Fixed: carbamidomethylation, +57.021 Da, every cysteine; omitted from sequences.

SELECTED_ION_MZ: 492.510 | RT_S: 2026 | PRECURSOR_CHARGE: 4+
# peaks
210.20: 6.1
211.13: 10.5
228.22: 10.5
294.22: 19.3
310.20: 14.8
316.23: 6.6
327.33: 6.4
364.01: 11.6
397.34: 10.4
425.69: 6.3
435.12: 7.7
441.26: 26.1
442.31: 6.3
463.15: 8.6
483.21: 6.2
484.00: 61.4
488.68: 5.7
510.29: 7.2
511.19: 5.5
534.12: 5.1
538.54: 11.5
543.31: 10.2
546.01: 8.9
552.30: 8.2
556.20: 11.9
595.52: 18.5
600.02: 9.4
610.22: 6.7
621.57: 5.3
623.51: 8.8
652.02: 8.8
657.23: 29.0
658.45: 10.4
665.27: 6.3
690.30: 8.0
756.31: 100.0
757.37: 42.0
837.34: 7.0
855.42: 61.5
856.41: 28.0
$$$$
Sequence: VAHFRDPDHNLIEIYK
Confidence in the match: 99%
Mods: none; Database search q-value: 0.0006; From protein: Uncharacterized protein YraH (yraH, O07918); Position in protein: 111-126; Protein's organism: Bacillus subtilis; Order not shown by the fragments: H3-F4, R5-D6, P7-H9, E13-I14, Y15-K16
Peak annotations: y(2) +YK at 310.20, y(4) +EI at 552.30, y(5) +I at 665.27, y(10) 2+ at 621.57, y(14) 3+ at 600.02, y(15) 3+ +A at 623.51, b(4) 2+ at 228.22, b(6) 2+ +RD at 364.01, b(9) 2+ +PDH at 538.54, b(10) 2+ +N at 595.52, b(10) 3+ at 397.34, b(11) 2+ +L at 652.02

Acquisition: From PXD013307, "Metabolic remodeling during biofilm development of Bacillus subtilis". Species: Bacillus subtilis subsp. subtilis NCIB 3610 = ATCC 6051 = DSM 10. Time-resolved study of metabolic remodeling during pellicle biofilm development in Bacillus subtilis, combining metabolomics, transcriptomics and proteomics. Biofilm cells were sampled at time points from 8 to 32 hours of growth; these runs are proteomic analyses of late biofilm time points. Sample conditions: strain: NCIB 3610; material: pellicle biofilm cells; time: 32 h. Enzymatic digestion was performed using trypsin. Peptide fragmentation: HCD. The fragment scans are low resolution (about ±0.5 m/z).